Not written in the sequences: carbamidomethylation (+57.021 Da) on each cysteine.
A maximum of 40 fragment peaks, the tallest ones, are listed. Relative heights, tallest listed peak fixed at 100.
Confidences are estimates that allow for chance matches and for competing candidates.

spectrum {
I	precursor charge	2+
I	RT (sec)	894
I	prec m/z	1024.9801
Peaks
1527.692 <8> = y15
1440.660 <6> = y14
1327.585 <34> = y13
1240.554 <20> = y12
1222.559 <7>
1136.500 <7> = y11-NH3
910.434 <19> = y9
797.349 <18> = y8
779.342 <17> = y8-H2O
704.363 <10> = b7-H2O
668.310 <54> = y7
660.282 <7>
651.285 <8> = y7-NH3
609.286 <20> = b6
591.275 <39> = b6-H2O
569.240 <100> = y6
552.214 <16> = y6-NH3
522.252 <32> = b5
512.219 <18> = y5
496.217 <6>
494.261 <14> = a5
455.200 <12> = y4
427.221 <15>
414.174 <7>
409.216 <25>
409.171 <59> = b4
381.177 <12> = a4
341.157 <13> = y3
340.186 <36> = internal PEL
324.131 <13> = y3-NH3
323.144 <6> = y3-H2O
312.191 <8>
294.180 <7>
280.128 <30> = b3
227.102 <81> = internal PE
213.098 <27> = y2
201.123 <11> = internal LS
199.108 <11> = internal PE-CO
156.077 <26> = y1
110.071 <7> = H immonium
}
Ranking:
1. [Gln->pyro-Glu]-QAPELSLSSQDLEVGGNQGH, very strong
PTMs: cyclisation to pyroglutamate on the N-terminus | Formula: C85H133N25O34 | Monoisotopic mass: 2047.9447 Da | Precursor error: +0.5 ppm | Share of listed intensity explained: 91% | Bonds covered: 15 of 19 | Observed mass: 2047.946 Da | Order taken from the database: Q1-P3, S9-D11

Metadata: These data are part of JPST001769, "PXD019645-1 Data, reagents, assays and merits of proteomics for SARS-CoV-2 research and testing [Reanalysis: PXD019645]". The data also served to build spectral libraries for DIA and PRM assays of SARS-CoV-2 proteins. Enzyme used for proteolysis: trypsin. These spectra were measured on Orbitrap Fusion Lumos.